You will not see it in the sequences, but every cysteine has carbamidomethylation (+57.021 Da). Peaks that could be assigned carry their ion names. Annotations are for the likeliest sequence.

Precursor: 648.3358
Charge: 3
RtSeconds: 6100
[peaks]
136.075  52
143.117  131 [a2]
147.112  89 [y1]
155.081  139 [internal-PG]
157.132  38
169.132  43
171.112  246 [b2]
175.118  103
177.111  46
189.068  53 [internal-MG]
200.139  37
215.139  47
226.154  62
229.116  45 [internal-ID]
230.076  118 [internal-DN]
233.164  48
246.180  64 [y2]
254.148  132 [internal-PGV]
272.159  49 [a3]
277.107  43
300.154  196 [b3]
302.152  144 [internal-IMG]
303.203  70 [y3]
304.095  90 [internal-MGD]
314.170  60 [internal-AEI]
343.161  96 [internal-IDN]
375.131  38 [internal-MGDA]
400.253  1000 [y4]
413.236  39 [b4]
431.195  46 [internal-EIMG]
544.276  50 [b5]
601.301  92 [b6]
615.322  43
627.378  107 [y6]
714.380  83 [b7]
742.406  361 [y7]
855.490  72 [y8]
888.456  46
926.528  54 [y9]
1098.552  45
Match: VAEIMGLMGDAIDNIPGVK
Probability: 0.99
Alternatives: none
Formula: C84H143N21O27S2 | Theoretical neutral mass: 1941.9904 Da | Precursor error: -2.5 ppm | Matched intensity: 85% | Bond coverage: 14 of 18 | Protein: DNA polymerase I (polA, A0A0K2GIU7) | Protein's organism: Nitrospira moscoviensis | Stretches of unproven order: V1-A2, M8-D10, N14-I15

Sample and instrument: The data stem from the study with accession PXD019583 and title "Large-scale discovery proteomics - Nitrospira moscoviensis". The sample derives from Nitrospira moscoviensis. Sample conditions: run type: fraction series; strain: M-1; genome: NZ_CP011801.1; material: cells; medium: NOB mineral salts medium with nitrite; setting: membrane bioreactor, steady state; extract: soluble protein fraction, high pH reversed-phase fractionated; fraction: high pH fraction 7. Proteins were cut into peptides with trypsin. Analysis was carried out on Q Exactive.